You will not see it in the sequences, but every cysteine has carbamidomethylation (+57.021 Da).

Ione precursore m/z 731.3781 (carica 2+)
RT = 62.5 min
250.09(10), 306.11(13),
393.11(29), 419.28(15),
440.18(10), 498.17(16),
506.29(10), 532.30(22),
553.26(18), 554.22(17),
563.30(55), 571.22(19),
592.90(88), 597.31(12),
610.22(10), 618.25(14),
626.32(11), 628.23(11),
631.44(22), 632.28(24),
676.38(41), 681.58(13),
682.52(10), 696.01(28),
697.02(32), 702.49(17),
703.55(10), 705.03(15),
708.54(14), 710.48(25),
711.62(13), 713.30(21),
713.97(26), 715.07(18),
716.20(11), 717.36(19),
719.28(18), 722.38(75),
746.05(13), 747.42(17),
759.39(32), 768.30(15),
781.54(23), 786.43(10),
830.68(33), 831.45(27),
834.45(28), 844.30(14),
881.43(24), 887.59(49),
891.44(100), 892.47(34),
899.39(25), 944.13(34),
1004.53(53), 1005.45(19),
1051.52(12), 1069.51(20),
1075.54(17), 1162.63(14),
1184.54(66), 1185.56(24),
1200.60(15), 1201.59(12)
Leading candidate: GGGQSALGSALGLMSR
ID confidence: 99%
PTMs: none | Monoisotopic mass: 1460.7406 Da | Share of listed intensity explained: 44% | Cleavages seen: 11 of 15 | Order not shown by the fragments: G1-Q4, S15-R16
Marked peaks: 393.11 y3, 506.29 y4, 563.30 y5, 676.38 y6, 747.42 y7, 834.45 y8, 891.44 y9, 1004.53 y10, 1075.54 y11, 1162.63 y12, 571.22 b7, 628.23 b8, 786.43 b10, 899.39 b11, 1069.51 b13, 1200.60 b14, 440.18 b6-H2O, 553.26 b7-H2O, 610.22 b8-H2O, 768.30 b10-H2O, 881.43 b11-H2O, 1051.52 b13-H2O, 722.38 precursor-H2O^2, 892.47 y9 13C, 1005.45 y10 13C, 1201.59 b14 13C

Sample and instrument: The protein sample was treated with trypsin for digestion. Fragmentation was done with CID. MS2 resolution: low (0.5 m/z tolerance).